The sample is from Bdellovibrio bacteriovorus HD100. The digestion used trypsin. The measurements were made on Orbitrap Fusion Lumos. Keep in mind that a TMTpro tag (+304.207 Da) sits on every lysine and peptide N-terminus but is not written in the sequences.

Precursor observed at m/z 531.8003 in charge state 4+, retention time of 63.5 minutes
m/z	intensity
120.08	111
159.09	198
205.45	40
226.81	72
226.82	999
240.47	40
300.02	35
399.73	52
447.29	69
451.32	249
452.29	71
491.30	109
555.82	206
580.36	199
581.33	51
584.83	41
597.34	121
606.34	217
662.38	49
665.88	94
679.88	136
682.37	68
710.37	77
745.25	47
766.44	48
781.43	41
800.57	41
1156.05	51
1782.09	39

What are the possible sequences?
#1 EKDETFWEK - 0.99

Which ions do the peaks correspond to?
[(451.32, "y(1)"), (580.36, "y(2)"), (766.44, "y(3)"), (491.30, "b(3) 2+"), (555.82, "b(4) 2+"), (606.34, "b(5) 2+"), (679.88, "b(6) 2+"), (597.34, "b(5)-H2O 2+"), (120.08, "imm(F)"), (159.09, "imm(W)")]

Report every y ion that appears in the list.
y1, y2 and y3.